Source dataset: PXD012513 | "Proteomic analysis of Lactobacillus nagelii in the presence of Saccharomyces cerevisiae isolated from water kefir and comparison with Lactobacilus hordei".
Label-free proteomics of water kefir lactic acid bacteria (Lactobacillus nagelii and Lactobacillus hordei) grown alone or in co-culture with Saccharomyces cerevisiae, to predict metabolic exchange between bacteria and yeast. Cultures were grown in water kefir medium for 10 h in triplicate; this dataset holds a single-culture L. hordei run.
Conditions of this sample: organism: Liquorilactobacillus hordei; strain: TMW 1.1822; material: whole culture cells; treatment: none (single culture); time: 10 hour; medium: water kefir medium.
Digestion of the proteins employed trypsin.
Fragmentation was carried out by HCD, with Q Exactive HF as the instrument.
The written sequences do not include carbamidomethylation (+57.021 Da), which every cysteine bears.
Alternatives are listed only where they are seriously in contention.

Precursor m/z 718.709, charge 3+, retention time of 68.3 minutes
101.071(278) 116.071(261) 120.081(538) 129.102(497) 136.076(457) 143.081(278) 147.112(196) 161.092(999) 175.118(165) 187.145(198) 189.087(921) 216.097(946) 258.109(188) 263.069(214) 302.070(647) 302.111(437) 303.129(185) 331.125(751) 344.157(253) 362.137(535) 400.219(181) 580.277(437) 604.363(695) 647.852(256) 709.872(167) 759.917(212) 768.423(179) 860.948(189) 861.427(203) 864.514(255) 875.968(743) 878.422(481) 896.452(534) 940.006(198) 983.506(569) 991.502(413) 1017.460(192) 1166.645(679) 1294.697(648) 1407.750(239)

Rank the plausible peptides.
TSSQSQQIQSSQFISELKK
Estimated confidence: 0.90
Alternative assignments: none found

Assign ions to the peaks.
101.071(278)[Q immonium] 116.071(261)[unknown] 120.081(538)[F immonium] 129.102(497)[y1-H2O] 136.076(457)[unknown] 143.081(278)[unknown] 147.112(196)[y1] 161.092(999)[a2] 175.118(165)[unknown] 187.145(198)[unknown] 189.087(921)[b2] 216.097(946)[int. SQ] 258.109(188)[b3-H2O] 263.069(214)[unknown] 302.070(647)[unknown] 302.111(437)[unknown] 303.129(185)[int. SSQ] 331.125(751)[unknown] 344.157(253)[int. QSQ] 362.137(535)[unknown] 400.219(181)[unknown] 580.277(437)[unknown] 604.363(695)[y5] 647.852(256)[y11(2+)] 709.872(167)[unknown] 759.917(212)[y13-NH3(2+)] 768.423(179)[y13(2+)] 860.948(189)[unknown] 861.427(203)[unknown] 864.514(255)[y7] 875.968(743)[y15(2+)] 878.422(481)[unknown] 896.452(534)[unknown] 940.006(198)[y16(2+)] 983.506(569)[y17(2+)] 991.502(413)[unknown] 1017.460(192)[unknown] 1166.645(679)[y10] 1294.697(648)[y11] 1407.750(239)[unknown]

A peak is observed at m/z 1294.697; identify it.
For m/z 1294.697, the assignment is y11: the last 11 residues (QSSQFISELKK), charge 1+.